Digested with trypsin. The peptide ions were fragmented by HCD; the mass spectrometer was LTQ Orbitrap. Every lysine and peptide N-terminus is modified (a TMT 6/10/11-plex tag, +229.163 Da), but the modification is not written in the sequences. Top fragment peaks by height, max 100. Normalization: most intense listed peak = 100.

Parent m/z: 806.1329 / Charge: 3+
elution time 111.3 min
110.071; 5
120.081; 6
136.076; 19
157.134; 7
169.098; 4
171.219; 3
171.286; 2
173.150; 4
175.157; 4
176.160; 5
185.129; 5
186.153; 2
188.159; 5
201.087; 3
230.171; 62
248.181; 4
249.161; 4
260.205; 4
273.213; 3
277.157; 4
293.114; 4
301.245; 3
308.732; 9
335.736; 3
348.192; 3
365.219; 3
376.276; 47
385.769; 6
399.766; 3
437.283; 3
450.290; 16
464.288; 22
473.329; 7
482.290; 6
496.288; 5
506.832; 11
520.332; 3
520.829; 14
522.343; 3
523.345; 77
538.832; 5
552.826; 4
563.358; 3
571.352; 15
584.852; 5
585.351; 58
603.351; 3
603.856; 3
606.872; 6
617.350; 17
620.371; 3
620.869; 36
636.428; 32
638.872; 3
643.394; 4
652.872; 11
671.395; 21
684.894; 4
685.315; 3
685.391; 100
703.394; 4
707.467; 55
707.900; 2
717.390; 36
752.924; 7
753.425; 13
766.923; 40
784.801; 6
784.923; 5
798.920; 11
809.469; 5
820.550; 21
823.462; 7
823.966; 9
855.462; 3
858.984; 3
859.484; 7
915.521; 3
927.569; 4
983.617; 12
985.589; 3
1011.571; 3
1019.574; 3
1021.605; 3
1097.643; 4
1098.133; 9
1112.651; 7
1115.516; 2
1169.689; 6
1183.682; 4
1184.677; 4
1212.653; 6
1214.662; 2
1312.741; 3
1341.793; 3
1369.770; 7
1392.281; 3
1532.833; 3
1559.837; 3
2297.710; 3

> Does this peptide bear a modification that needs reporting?
Yes, it is modified: oxidation on M1.

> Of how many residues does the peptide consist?
It has 14 residues.

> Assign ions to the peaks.
120.081 immonium F | 136.076 immonium Y | 230.171 intact tag | 348.192 int YLA | 376.276 y1 | 496.288 b4 2+ | 523.345 y2 | 552.826 b5 2+ | 617.350 b6 2+ | 636.428 y3 | 652.872 b7 2+ | 707.467 y4 | 717.390 b8 2+ | 784.801 precursor-CH4SO 3+ | 798.920 b9 2+ | 820.550 y5 | 855.462 b10 2+ | 927.569 b4-CH4SO | 983.617 y6 | 1011.571 y13-H2O 2+ | 1112.651 y7 | 1169.689 b6-CH4SO | 1183.682 y8 | 1184.677 y8 13C | 1312.741 y9 | 1369.770 b8-CH4SO | 1532.833 b9-CH4SO

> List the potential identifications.
M(+15.99)KQELEAEYLAIFK - 0.99